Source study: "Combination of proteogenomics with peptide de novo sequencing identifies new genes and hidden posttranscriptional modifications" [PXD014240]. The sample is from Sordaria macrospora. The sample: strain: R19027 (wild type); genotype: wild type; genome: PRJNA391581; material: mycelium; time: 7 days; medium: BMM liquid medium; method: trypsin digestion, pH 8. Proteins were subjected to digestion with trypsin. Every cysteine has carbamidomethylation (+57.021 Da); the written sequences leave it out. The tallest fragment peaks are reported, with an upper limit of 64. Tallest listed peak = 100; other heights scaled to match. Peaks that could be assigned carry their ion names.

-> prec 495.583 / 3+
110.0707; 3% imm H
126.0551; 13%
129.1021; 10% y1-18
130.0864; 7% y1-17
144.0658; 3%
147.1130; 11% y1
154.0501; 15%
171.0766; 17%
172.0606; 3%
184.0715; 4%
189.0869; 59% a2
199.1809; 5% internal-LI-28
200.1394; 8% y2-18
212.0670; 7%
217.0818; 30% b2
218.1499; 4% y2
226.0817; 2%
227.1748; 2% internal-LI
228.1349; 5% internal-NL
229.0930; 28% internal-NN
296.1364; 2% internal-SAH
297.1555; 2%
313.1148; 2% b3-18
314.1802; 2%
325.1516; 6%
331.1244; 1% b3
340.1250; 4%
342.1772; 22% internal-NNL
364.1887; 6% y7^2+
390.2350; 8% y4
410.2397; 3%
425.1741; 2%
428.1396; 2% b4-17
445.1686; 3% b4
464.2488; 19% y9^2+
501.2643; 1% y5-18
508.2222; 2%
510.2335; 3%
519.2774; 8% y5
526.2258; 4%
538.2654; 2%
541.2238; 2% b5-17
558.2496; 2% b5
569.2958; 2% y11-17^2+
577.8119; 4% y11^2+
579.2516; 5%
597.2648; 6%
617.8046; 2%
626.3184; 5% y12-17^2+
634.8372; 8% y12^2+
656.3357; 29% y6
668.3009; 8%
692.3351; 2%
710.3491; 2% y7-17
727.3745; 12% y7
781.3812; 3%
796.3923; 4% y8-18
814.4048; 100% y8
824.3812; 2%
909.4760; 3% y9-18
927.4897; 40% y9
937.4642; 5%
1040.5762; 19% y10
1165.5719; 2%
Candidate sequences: {"SENNLISAHETAAK": "99%"}
Modified residues: none | Theoretical neutral mass: 1483.7267 Da | Cleavages seen: 11 of 13 | From protein: Sphingolipid long chain base-responsive protein LSP1 (SMACR_05820, A0A8S8ZLU1) | Protein positions: 56-69 | Species: Sordaria macrospora